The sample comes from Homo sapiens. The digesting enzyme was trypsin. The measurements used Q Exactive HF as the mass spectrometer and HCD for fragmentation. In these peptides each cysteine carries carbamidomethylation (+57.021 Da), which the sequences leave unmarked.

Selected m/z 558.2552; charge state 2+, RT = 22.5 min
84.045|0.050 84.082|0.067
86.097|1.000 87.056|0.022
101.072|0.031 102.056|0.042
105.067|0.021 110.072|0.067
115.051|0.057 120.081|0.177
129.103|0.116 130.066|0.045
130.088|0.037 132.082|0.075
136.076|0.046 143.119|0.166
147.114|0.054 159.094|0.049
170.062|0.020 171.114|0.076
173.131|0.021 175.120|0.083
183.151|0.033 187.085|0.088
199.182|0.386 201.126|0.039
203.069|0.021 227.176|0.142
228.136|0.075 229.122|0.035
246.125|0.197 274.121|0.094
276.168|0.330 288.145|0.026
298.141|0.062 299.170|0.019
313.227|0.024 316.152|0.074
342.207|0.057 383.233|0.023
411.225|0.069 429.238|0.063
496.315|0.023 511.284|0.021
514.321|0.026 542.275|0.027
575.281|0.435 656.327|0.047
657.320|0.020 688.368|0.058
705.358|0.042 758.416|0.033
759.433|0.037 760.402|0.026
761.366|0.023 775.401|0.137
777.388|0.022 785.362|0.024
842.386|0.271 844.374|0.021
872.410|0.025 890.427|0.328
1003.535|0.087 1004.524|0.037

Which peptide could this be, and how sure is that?
SWGENGYFR
Reliability: 0.99

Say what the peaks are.
E-18 immonium (84.045), N immonium (87.056), E immonium (102.056), F immonium (120.081), Y immonium (136.076), W immonium (159.094), y1 (175.120), a2 (246.125), b2 (274.121), y4 (542.275), y5 (656.327), y6 (785.362), y7 (842.386)

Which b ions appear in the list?
b2.

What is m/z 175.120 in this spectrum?
m/z 175.120 is y1: the last residue (R), charge 1+.

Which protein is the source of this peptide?
Tubulointerstitial nephritis antigen (TINAG, Q9UJW2), residues 441 to 449.

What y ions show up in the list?
y1, y4, y5, y6 and y7.